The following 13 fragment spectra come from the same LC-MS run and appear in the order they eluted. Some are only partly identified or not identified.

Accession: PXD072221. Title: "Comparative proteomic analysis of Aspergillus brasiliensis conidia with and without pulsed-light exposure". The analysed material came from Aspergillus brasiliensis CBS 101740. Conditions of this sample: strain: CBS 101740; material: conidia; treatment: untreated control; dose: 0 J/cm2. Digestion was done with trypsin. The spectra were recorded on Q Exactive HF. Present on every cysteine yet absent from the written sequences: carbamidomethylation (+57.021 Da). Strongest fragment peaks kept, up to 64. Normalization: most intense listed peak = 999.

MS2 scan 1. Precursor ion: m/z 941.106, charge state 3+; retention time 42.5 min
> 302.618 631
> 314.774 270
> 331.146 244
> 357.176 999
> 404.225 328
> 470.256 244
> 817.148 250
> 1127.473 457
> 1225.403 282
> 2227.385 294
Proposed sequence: LDQLVGQDM[+15.9949]DLADDDSQGNLKETQR at M+1
Confidence: uncertain
Fragment annotation: b3 = 357.176 | y3 = 404.225 | b4 = 470.256

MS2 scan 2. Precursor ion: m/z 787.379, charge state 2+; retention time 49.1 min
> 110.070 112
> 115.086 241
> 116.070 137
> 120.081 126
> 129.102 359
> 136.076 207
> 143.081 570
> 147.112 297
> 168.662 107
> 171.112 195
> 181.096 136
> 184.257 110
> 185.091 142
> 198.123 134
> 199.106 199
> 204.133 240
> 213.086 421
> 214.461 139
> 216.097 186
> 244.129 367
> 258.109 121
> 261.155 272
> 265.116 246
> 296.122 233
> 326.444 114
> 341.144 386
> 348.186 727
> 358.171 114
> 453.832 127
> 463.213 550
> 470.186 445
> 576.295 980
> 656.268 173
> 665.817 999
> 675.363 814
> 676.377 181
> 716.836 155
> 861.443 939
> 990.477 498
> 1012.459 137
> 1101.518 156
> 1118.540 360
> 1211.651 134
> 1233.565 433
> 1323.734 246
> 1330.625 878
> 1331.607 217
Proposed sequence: AATPN[+0.9840]QEWVLDSGGK
Confidence: probable
Fragment annotation: a2 = 115.086 | y1-H2O = 129.102 | b2 = 143.081 | y1 = 147.112 | int TP-CO = 171.112 | int TP-H2O = 181.096 | int PN[+0.9840]-CO = 185.091 | int TP = 199.106 | y2 = 204.133 | int PN[+0.9840] = 213.086 | b3 = 244.129 | int QE = 258.109 | y3 = 261.155 | int PN[+0.9840]Q = 341.144 | y4 = 348.186 | y5 = 463.213 | int PN[+0.9840]QE = 470.186 | y6 = 576.295 | int PN[+0.9840]QEW = 656.268 | y12++ = 665.817 | y7 = 675.363 | y8 = 861.443 | y9 = 990.477 | y10-NH3 = 1101.518 | y10 = 1118.540 | y11 = 1233.565 | y12 = 1330.625

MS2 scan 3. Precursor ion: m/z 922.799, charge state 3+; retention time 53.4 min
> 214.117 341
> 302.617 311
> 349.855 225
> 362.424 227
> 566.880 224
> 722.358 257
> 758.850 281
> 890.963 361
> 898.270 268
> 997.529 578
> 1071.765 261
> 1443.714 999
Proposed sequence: M[+15.9949]YKKPPFSVEVPGYEPVEGETIPR at M+1
Confidence: uncertain
Fragment annotation: y13++ = 722.358 | y9 = 997.529 | y13 = 1443.714

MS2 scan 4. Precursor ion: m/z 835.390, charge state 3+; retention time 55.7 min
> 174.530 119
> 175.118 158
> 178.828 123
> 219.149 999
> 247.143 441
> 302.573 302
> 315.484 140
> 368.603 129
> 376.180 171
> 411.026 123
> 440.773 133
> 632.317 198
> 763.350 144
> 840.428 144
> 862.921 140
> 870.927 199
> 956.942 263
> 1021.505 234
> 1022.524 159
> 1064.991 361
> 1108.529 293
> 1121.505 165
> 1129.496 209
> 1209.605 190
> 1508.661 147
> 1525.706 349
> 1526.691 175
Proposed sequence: VFESEGDSKNW[+15.9949]TSFNKFFYR
Confidence: uncertain
Fragment annotation: y1 = 175.118 | a2 = 219.149 | b2 = 247.143 | b3 = 376.180 | y4 = 632.317 | y11++ = 763.350 | y13++ = 870.927 | y15++ = 956.942 | y7 = 1021.505 | y17++ = 1064.991 | y8 = 1108.529 | y18++ = 1129.496 | y9 = 1209.605 | y11-NH3 = 1508.661 | y11 = 1525.706

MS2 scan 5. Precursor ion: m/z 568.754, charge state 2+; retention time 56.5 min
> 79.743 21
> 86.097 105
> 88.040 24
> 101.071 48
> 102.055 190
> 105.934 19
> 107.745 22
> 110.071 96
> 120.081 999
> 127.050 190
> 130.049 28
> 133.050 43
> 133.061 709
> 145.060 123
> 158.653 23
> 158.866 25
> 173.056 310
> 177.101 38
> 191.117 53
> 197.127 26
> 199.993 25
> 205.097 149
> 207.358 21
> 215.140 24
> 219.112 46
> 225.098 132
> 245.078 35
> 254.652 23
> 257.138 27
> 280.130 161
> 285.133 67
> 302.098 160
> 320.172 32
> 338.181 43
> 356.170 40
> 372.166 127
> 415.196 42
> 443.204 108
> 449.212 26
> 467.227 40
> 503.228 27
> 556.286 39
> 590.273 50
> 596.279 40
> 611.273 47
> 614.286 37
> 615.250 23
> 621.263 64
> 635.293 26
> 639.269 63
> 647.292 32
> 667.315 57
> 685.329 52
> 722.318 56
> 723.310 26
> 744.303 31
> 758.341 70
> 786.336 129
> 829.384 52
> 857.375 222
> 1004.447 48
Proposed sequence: GDEISHFAFGG
Confidence: secure
Fragment annotation: Imm-L/I = 86.097 | Imm-D = 88.040 | Imm-E = 102.055 | Imm-H = 110.071 | Imm-F = 120.081 | y2 = 133.061 | a2 = 145.060 | b2 = 173.056 | int FG-CO = 177.101 | int FA-CO = 191.117 | int FG = 205.097 | int FA = 219.112 | int SH = 225.098 | int DE = 245.078 | int HF-CO = 257.138 | y3 = 280.130 | int HF = 285.133 | b3 = 302.098 | int ISH-H2O = 320.172 | int ISH = 338.181 | int HFA = 356.170 | int SHF = 372.166 | int SHFA = 443.204 | int EISH = 467.227 | a6 = 611.273 | b6-H2O = 621.263 | y6 = 635.293 | b6 = 639.269 | y7 = 722.318 | a7 = 758.341 | b7 = 786.336 | a8 = 829.384 | b8 = 857.375 | b9 = 1004.447

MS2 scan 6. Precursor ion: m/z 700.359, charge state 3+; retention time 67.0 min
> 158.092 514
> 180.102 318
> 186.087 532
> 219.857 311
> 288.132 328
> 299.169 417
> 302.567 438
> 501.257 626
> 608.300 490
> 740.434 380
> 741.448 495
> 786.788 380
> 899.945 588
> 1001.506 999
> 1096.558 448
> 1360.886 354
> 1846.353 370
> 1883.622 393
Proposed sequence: NAIM[+15.9949]AEAGKVEQALEHLEK at M+2
Confidence: uncertain
Fragment annotation: a2 = 158.092 | b2 = 186.087 | b3 = 299.169 | b10++ = 501.257 | y16++ = 899.945 | b10 = 1001.506 | y9 = 1096.558

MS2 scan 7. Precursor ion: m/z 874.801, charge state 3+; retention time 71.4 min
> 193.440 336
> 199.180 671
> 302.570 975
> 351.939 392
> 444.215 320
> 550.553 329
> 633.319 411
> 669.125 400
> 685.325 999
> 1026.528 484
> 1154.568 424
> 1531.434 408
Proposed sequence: IIASQIEKDDLIQQDILPYSYR at M+1
Confidence: uncertain
Fragment annotation: a2 = 199.180 | y10-NH3++ = 633.319 | y5 = 685.325 | y8 = 1026.528 | y9 = 1154.568

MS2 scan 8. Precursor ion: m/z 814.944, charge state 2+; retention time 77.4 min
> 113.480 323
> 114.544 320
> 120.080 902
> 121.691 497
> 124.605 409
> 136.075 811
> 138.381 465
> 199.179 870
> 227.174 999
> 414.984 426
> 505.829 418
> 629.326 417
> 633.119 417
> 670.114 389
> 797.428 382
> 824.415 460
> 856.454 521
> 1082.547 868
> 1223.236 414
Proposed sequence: ILVGYPEGAVTFSFK at M+1
Confidence: probable
Fragment annotation: Imm-F = 120.080 | Imm-Y = 136.075 | a2 = 199.179 | b2 = 227.174 | y5 = 629.326 | y8 = 856.454 | y10 = 1082.547

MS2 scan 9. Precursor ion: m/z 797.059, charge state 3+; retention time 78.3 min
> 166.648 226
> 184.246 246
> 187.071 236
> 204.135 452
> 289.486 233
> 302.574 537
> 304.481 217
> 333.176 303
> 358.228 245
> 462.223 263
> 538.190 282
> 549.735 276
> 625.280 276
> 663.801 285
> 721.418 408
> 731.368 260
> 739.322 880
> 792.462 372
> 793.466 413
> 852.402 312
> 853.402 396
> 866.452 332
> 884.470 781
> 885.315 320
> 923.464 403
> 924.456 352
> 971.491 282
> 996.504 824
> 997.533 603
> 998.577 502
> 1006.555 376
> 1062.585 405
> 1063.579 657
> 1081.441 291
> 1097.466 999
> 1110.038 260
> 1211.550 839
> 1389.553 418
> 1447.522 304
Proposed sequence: EGIKLEDVIFGDM[+15.9949]AINYEEGK at M+3
Confidence: probable
Fragment annotation: b2 = 187.071 | y2 = 204.135 | y3 = 333.176 | y4 = 462.223 | y5 = 625.280 | y6 = 739.322 | y7 = 852.402 | y7 isotope = 853.402 | b8-H2O = 866.452 | b8 = 884.470

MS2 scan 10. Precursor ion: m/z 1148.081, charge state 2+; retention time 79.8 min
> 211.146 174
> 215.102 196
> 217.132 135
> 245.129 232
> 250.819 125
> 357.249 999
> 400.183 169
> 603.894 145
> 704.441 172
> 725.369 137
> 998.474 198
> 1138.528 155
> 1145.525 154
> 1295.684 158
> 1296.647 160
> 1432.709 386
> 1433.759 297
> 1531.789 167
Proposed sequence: DVANYAQVHFCANVFSLPLK at M+2
Confidence: probable
Fragment annotation: int LP = 211.146 | b2 = 215.102 | y3 = 357.249 | b4 = 400.183 | y6 = 704.441 | b9 = 998.474 | b10 = 1145.525 | y11 = 1295.684 | y13 = 1531.789

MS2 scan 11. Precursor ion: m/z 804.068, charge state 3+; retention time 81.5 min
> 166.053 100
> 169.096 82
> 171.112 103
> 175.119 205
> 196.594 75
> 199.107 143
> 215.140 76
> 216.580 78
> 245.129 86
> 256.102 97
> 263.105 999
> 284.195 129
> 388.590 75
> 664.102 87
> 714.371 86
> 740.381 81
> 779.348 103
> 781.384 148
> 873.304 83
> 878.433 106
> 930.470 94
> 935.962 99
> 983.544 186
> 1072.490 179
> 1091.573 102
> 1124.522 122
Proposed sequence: APQ[+0.9840]LEPFFKQVDDLSGSFIDR
Confidence: uncertain
Other candidates: APQLEPFFKQVDDLSGSFIDR at M+1, outside chance; APQLEPFFKQ[+0.9840]VDDLSGSFIDR, outside chance
Either deamidation, or the instrument picked a heavier isotope.
Fragment annotation (best match): b2 = 169.096 | y1 = 175.119 | y13++ = 740.381 | y7 = 781.384 | b16-H2O++ = 878.433 | y16++ = 935.962 | y10 = 1124.522

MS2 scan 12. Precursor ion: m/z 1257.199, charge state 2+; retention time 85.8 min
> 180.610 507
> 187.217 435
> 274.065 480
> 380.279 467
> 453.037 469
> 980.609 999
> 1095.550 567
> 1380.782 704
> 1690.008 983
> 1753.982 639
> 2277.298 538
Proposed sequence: VLGQDFVPYLPGVM[+15.9949]PPLLTVAAAK at M+1
Confidence: uncertain
Other candidates: VLGQDFVPYLP[+15.9949]GVMPPLLTVAAAK at M+1, outside chance
The site of the modification is ambiguous.
Fragment annotation (best match): y10 = 980.609 | y14 = 1380.782 | y17 = 1753.982

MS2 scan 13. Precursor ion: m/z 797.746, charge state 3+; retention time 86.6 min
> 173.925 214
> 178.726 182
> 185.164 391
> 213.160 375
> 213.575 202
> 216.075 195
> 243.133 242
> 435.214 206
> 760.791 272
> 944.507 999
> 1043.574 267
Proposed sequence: VLEFLVTDDWEVPFIFQHR at M+1
Confidence: uncertain
Fragment annotation: a2 = 185.164 | b2 = 213.160 | int LE = 243.133 | y7 = 944.507 | y8 = 1043.574